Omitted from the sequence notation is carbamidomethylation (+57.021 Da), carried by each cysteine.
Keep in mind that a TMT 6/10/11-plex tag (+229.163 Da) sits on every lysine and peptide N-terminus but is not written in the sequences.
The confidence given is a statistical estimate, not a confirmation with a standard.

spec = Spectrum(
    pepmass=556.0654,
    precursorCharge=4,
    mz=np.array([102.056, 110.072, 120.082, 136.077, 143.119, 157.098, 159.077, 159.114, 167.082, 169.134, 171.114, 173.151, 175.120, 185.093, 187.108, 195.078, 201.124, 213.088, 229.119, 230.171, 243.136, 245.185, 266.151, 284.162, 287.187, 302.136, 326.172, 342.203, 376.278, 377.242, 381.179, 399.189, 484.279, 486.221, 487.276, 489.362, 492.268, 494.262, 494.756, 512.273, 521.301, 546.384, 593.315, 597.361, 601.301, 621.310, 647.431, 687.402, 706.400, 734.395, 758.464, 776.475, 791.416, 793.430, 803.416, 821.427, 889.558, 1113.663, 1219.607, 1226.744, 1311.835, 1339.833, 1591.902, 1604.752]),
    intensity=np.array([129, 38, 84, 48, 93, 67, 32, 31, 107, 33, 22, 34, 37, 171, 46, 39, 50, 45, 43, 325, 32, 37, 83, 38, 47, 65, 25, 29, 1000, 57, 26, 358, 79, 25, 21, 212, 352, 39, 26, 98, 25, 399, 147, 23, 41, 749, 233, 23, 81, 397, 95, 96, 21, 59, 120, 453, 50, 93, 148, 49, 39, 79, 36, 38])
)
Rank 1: FDELSPSVDLLETGIK
Estimated confidence: 99%
Modified residues: only the fixed ones; Molecular formula: C95[13C]8H167N19[15N]2O32; Calculated monoisotopic mass: 2220.2295 Da; Protein: ATP synthase subunit beta (atpD, Q0K5M7); Taxon: Cupriavidus necator; Residues whose order the peaks leave open: P6-D9
Marked peaks: 102.06 -> immonium E | 120.08 -> immonium F | 143.12 -> int GI-CO | 157.10 -> int SP-CO | 159.08 -> int TG | 159.11 -> int SV-CO | 167.08 -> int SP-H2O | 171.11 -> int GI | 185.09 -> int SP | 187.11 -> int SV | 201.12 -> int LS | 229.12 -> int DL | 230.17 -> whole tag | 243.14 -> int EL | 245.19 -> y2++ | 266.15 -> int PSV-H2O | 284.16 -> int PSV | 302.14 -> int SVD | 342.20 -> int DLL | 376.28 -> y1+ | 377.24 -> b1+ | 399.19 -> int PSVD | 489.36 -> y2+ | 492.27 -> b2+ | 512.27 -> int PSVDL | 546.38 -> y3+ | 593.32 -> a3+ | 621.31 -> b3+ | 647.43 -> y4+ | 706.40 -> a4+ | 734.40 -> b4+ | 758.46 -> y5-H2O+ | 776.48 -> y5+ | 793.43 -> a5+ | 803.42 -> b5-H2O+ | 821.43 -> b5+ | 889.56 -> y6+ | 1219.61 -> b9+

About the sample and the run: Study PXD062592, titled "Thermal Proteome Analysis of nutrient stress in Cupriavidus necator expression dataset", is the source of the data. The sample was prepared from Cupriavidus necator H16. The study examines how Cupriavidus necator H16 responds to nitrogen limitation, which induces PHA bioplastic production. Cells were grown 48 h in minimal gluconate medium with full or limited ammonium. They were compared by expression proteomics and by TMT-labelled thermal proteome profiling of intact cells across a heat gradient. Sample conditions: strain: H16; material: cells. The digesting enzyme was trypsin. Instrument of acquisition: Q Exactive. These are deconvoluted peaks, so an ion of higher charge, the precursor included, can appear at its 1+ m/z.